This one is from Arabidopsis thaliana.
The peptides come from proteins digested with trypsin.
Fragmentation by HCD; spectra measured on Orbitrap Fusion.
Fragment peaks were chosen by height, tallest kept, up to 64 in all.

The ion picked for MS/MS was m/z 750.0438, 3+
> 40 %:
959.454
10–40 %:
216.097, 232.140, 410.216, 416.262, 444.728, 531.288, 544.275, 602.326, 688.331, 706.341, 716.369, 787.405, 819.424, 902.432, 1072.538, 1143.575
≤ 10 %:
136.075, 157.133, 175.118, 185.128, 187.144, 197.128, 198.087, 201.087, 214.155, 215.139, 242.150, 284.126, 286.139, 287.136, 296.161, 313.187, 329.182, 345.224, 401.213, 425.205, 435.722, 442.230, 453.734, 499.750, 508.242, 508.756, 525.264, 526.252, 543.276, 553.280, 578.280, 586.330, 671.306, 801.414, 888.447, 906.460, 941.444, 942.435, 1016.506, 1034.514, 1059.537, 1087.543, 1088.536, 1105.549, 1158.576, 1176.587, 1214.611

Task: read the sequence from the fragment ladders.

Converting the precursor at m/z 750.0438 (3+) to neutral mass gives 2247.110 Da.

Reading the y ions from the C-terminus, with water plus a proton (19.018) as the start:
y1 175.118: +156.100 = R
y2 232.140: +57.022 = G
y3 345.224: +113.084 = L/I
y4 416.262: +71.038 = A
y5 531.288: +115.026 = D
y6 602.326: +71.038 = A
y7 716.369: +114.043 = N
y8 787.405: +71.036 = A
y9 902.432: +115.027 = D
y10 959.454: +57.022 = G
y11 1072.538: +113.084 = L/I
y12 1143.575: +71.037 = A
y13 1214.611: +71.036 = A
How far from the last y ion to MH+? 1033.51 = a stretch that the mass alone does not identify

b ladder from the N-terminus, baseline proton = 1.007:
b2 242.150: +241.143 = a gap that could be L/I + Q
b3 313.187: +71.037 = A
b4 442.230: +129.043 = E
b5 543.276: +101.046 = T
b6 706.341: +163.065 = Y
b7 819.424: +113.083 = L/I
b8 906.460: +87.036 = S
b9 1034.514: +128.054 = Q
b10 1105.549: +71.035 = A
b11 1176.587: +71.038 = A

Reading, N- to C-terminus: (241.143 Da)AETYLSQAALGDANADALGR (unresolved stretches are given as masses). Leu and Ile weigh the same, so both are written L.

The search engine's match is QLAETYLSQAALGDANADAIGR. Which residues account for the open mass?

Gap 241.143 -> QL (241.143)
The peptide's calculated mass is 2247.113 Da.

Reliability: 0.99
Interpreted peaks: y1 (175.118) | y2 (232.140) | y3 (345.224) | y4 (416.262) | y5 (531.288) | y6 (602.326) | y7 (716.369) | y8 (787.405) | y9 (902.432) | y10 (959.454) | y11 (1072.538) | y12 (1143.575) | y13 (1214.611) | b2 (242.150) | b3 (313.187) | b4 (442.230) | b5 (543.276) | b6 (706.341) | b7 (819.424) | b8 (906.460) | b9 (1034.514) | b10 (1105.549) | b11 (1176.587) | y10-H2O (941.444) | y10-NH3 (942.435) | b3-NH3 (296.161) | b4-NH3 (425.205) | b5-H2O (525.264) | b5-NH3 (526.252) | b6-H2O (688.331) | b7-H2O (801.414) | b8-H2O (888.447) | b9-H2O (1016.506) | b10-H2O (1087.543) | b11-H2O (1158.576) | a2 (214.155) | int. LA-CO (157.133) | int. LA (185.128) | int. SQ-H2O (198.087) | int. AE (201.087) | int. SQ (216.097) | int. LGD (286.139) | int. SQA (287.136) | int. LSQ (329.182) | imm. Y (136.075)